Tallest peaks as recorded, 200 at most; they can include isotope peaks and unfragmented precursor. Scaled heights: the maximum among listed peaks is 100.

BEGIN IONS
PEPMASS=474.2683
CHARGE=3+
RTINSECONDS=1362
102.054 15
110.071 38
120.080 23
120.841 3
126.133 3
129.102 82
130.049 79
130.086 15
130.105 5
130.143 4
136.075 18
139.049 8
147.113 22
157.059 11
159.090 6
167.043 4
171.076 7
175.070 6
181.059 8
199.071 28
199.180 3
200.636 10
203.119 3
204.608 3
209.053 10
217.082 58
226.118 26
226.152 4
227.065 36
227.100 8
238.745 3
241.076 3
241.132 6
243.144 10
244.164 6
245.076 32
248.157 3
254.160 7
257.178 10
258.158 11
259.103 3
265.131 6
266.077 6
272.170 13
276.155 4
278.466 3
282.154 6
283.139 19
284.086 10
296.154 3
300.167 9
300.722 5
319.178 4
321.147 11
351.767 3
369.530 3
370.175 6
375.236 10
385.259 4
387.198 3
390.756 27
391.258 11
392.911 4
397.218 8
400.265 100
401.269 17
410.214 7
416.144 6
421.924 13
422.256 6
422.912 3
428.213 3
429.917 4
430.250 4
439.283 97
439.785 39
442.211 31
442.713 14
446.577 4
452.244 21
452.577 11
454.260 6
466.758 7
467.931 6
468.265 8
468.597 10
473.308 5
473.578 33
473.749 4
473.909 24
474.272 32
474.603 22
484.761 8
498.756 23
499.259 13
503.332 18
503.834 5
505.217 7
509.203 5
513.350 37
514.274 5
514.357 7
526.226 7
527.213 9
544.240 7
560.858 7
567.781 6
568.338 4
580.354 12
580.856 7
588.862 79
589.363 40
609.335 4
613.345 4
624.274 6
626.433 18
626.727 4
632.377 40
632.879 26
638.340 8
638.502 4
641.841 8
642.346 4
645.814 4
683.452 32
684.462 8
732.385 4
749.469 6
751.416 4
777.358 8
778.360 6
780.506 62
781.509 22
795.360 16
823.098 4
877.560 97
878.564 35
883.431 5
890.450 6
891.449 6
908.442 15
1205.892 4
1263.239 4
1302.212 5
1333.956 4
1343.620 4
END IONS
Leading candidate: (ac)-DSGNKPPGLLPRK, 99%
Molecular formula: C62H105N19O19 | Share of listed intensity explained: 62% | Measured neutral mass: 1419.783 Da | Stretches of unproven order: G3-N4, P11-R12
Fragment annotation: [(147.113, "y1 +K"), (400.265, "y3 +PR"), (200.636, "y3^2+"), (513.350, "y4 +L"), (257.178, "y4^2+"), (626.433, "y5 +L"), (683.452, "y6 +G"), (780.506, "y7 +P"), (390.756, "y7^2+"), (877.560, "y8 +P"), (439.283, "y8^2+"), (503.332, "y9^2+ +K"), (588.862, "y11^2+ +GN"), (392.911, "y11^3+"), (632.377, "y12^2+ +S"), (421.924, "y12^3+"), (245.076, "b2 +(ac)-DS"), (416.144, "b4 +GN"), (544.240, "b5 +K"), (321.147, "b6^2+ +P"), (795.360, "b8 +PG"), (908.442, "b9 +L"), (129.102, "y1-18"), (130.086, "y1-17"), (580.354, "y11-17^2+"), (227.065, "b2-18"), (284.086, "b3-18"), (526.226, "b5-18"), (527.213, "b5-17"), (130.049, "a1"), (217.082, "a2"), (468.265, "prec-18^3+"), (243.144, "int. NK"), (254.160, "int. PR"), (259.103, "int. SGN"), (300.167, "int. GNK"), (387.198, "int. SGNK"), (397.218, "int. GNKP"), (130.105, "y1-18 13C"), (391.258, "y7^2+ 13C"), (401.269, "y3 13C"), (422.256, "y12^3+ 13C"), (439.785, "y8^2+ 13C"), (468.597, "prec-18^3+ 13C"), (503.834, "y9^2+ 13C"), (514.357, "y4 13C"), (580.856, "y11-17^2+ 13C"), (589.363, "y11^2+ 13C"), (632.879, "y12^2+ 13C"), (781.509, "y7 13C"), (878.564, "y8 13C")]

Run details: Sample species: Homo sapiens. Protease: trypsin. Fragmentation = HCD.